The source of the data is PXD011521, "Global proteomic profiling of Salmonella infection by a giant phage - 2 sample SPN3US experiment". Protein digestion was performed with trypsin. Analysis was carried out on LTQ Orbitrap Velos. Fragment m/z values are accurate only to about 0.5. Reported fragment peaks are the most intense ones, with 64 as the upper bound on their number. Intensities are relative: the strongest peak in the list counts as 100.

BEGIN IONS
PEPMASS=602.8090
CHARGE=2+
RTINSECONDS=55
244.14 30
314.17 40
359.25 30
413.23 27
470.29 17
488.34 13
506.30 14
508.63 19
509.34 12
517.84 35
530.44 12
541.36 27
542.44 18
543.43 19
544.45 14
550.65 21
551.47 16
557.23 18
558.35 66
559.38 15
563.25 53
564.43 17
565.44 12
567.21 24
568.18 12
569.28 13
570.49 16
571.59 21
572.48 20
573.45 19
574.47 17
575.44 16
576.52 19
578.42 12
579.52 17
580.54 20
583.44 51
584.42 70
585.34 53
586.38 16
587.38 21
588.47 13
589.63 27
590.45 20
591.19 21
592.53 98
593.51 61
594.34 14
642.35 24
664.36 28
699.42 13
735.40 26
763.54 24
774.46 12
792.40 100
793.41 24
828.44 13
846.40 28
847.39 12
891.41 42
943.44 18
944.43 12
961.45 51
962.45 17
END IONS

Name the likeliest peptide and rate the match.
GLE[Methyl]VGATGFDPK
Certainty: 0.90
Not ruled out: none found

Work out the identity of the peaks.
y2 at 244.14 | y3 at 359.25 | y4 at 506.30 | y5 at 563.25 | y6 at 664.36 | y7 at 735.40 | y8 at 792.40 | y9 at 891.41 | y10 2+ at 517.84 | b3 at 314.17 | b4 at 413.23 | b5 at 470.29 | b6 at 541.36 | b7 at 642.35 | b8 at 699.42 | b9 at 846.40 | b10 at 961.45 | b9-H2O at 828.44 | b10-H2O at 943.44 | y5 13C at 564.43 | y8 13C at 793.41 | b9 13C at 847.39 | b10-H2O 13C at 944.43 | b10 13C at 962.45

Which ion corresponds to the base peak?
m/z 792.40 represents y8, namely the last 8 residues (GATGFDPK), charge 1+.

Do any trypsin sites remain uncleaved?
There are none.